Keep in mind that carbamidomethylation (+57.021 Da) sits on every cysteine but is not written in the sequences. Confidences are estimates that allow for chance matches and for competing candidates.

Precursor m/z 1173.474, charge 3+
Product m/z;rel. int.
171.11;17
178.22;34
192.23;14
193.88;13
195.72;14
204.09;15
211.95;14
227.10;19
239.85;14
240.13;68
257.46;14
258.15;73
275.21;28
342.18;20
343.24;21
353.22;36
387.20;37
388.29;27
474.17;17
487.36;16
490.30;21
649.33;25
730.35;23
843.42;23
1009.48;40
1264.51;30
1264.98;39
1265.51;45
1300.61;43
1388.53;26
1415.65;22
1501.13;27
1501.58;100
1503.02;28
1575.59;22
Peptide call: GLSLFPESCPDFCCGTCDDQYCCSDVLKK - probable
Formula: C145H220N38O52S6 | Monoisotopic mass: 3517.4063 Da | Intensity explained: 39% | Cleavages seen: 9 of 28 | Protein match: Protein shisa-5 (SHISA5, Q8N114) | Taxon: Homo sapiens | Neutral mass: 3517.400 Da
Annotation: 275.21 y2 +KK; 388.29 y3 +L; 487.36 y4 +V; 1009.48 y8; 1300.61 y10 +QY; 1415.65 y11 +D; 1264.51 y20 2+; 171.11 b2 +GL; 258.15 b3 +S; 240.13 b3-H2O; 353.22 b4-H2O

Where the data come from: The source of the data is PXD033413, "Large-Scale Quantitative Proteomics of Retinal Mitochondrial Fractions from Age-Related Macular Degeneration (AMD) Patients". The sample derives from Homo sapiens. Conditions of this sample: material: retinal pigment epithelium, organelle-enriched fraction; clinical group: early AMD (Minnesota Grading System stage 2). The digesting enzyme was trypsin. Run on Orbitrap Fusion Lumos.